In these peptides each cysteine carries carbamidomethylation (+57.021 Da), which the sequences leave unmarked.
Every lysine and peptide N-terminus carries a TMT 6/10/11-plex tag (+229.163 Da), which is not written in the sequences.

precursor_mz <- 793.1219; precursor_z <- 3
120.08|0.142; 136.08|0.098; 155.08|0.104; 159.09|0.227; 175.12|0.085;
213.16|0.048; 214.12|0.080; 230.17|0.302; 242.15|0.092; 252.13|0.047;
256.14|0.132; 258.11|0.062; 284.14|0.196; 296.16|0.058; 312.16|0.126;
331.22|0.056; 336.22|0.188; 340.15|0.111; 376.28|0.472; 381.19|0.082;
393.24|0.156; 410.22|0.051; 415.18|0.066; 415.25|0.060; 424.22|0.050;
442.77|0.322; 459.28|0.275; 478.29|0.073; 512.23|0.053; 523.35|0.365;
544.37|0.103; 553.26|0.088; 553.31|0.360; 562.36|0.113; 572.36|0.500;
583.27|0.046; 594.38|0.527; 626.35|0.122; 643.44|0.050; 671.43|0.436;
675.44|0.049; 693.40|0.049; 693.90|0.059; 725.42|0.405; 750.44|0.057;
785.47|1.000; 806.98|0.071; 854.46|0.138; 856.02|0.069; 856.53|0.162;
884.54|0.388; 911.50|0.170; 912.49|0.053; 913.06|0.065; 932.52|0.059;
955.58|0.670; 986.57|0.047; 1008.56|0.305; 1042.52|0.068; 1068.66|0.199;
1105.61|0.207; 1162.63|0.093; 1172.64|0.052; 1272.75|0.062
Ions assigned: 376.28 -> y1 +K, 523.35 -> y2 +F, 594.38 -> y3 +A, 725.42 -> y4 +M, 911.50 -> y5 +W, 1008.56 -> y6 +P, 1105.61 -> y7 +P, 553.31 -> y7++, 1162.63 -> y8 +G, 331.22 -> b1 +T, 459.28 -> b2 +Q, 572.36 -> b3 +L, 671.43 -> b4 +V, 785.47 -> b5 +N, 884.54 -> b6 +V, 955.58 -> b7 +A, 1068.66 -> b8 +I, 1272.75 -> b10 +FG, 544.37 -> a3, 643.44 -> a4, 155.08 -> GP internal, 213.16 -> LV internal, 214.12 -> VN internal, 242.15 -> QL internal, 252.13 -> GPP internal, 256.14 -> PW-CO internal, 284.14 -> PW internal, 381.19 -> PPW internal, 415.18 -> PWM internal, 512.23 -> PPWM internal, 583.27 -> PPWMA internal, 120.08 -> imm F, 159.09 -> imm W, 230.17 -> whole tag
Potential peptides:
1. TQLVNVAIFGPPWMAFK - secure, 99%
Modifications: only the fixed ones; Calculated mass: 2376.3434 Da; Precursor mass error: +0.2 ppm; Share of listed intensity explained: 75%; Protein match: Cell surface glycoprotein MUC18 (MCAM, P43121); Location: 420-436; Neutral mass: 2376.344 Da

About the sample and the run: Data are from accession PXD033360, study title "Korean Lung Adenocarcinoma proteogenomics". organism=Homo sapiens. Proteolysis: trypsin. Instrument used: Q Exactive. Fragmentation used: HCD.